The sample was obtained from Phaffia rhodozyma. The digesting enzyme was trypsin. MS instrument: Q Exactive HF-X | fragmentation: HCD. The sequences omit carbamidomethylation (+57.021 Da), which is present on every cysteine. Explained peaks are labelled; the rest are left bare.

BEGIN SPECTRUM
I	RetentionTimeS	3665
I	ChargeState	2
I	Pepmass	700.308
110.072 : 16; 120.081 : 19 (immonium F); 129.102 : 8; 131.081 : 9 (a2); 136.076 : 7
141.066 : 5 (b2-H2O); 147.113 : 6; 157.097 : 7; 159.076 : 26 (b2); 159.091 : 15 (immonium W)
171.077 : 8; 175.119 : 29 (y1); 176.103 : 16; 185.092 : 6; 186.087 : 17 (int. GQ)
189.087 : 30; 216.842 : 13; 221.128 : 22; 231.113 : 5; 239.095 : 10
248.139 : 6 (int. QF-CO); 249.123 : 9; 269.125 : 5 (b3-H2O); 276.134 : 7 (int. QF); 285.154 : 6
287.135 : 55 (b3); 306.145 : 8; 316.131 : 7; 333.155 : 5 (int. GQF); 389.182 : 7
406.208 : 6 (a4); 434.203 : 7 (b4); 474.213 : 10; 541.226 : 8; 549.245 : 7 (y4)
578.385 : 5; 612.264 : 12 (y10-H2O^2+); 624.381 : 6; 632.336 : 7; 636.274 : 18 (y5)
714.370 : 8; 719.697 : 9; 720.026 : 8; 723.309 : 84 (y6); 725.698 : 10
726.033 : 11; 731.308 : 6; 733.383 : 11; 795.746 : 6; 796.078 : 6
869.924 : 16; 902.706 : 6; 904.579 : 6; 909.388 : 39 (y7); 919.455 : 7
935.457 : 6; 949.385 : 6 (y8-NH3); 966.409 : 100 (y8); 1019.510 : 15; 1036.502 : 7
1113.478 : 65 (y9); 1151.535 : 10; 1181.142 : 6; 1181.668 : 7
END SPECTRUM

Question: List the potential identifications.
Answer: {"TGQFGWSSNMER": "confident"}